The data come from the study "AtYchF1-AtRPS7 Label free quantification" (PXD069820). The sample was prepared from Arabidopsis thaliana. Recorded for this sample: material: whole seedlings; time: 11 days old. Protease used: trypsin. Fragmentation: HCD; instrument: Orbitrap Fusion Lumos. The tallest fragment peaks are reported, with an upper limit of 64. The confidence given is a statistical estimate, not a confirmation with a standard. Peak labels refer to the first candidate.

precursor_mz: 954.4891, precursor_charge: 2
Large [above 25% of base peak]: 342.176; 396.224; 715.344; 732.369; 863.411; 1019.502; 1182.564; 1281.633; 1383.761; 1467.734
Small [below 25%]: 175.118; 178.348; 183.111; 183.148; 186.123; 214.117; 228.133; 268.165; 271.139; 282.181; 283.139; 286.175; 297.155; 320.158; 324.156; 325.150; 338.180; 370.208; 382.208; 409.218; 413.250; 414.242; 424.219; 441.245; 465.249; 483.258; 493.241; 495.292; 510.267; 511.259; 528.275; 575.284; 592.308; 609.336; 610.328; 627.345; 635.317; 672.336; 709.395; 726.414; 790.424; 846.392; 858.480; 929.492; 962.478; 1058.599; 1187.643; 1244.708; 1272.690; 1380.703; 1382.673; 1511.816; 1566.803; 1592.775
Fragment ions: 175.118: y1 +R; 338.180: y2 +Y; 409.218: y3 +A; 635.317: y5 +PE; 732.369: y6 +P; 863.411: y7 +M; 962.478: y8 +V; 1019.502: y9 +G; 1182.564: y10 +Y; 1281.633: y11 +V; 1380.703: y12 +V; 1467.734: y13 +S; 1566.803: y14 +V; 228.133: b3 +AGV; 342.176: b4 +N; 441.245: b5 +V; 528.275: b6 +S; 627.345: b7 +V; 726.414: b8 +V; 715.344: y6-NH3; 846.392: y7-NH3; 325.150: b4-NH3; 424.219: b5-NH3; 510.267: b6-H2O; 511.259: b6-NH3; 609.336: b7-H2O; 610.328: b7-NH3; 709.395: b8-NH3; 413.250: a5; 186.123: internal VN-CO; 214.117: internal VN; 268.165: internal VSV-H2O; 271.139: internal GVN; 286.175: internal VSV; 320.158: internal VYG; 324.156: internal PPE; 370.208: internal GVNV
ID: AGVNVSVVYGVMPPEAYR, 0.99
Error: +1.3 ppm | Explained intensity: 75% | Bonds covered: 14 of 17 | Stretches of unproven order: A1-V3, P14-E15